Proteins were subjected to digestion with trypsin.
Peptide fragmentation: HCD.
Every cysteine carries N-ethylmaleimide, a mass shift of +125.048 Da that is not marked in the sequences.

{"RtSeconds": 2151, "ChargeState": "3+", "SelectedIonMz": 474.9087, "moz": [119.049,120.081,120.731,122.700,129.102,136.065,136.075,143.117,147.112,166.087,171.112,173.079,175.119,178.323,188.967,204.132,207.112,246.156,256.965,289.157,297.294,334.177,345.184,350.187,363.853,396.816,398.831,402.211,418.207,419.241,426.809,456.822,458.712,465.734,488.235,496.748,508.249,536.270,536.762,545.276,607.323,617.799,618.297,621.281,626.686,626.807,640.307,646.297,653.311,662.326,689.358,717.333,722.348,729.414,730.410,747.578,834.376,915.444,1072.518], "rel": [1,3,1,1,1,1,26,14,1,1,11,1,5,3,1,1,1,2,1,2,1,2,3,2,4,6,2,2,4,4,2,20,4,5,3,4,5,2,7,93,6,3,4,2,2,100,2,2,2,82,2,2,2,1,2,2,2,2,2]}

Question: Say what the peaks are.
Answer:
175.119 y1 +R
419.241 y3 +PF
607.323 y5 +ST
722.348 y6 +D
496.748 y8 2+ +NR
363.853 y9 3+ +P
626.807 y10 2+ +Y
418.207 y10 3+
662.326 y11 2+ +A
171.112 b2 +VA
334.177 b3 +Y
545.276 b5 +PN
402.211 y3-NH3
488.235 y8-NH3 2+
1072.518 y9-NH3
536.270 y9-H2O 2+
536.762 y9-NH3 2+
617.799 y10-H2O 2+
618.297 y10-NH3 2+
143.117 a2
120.081 immonium F
136.075 immonium Y

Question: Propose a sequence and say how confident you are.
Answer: VAYPNRDSTPFR
Match confidence: 99%
Alternatives: nothing close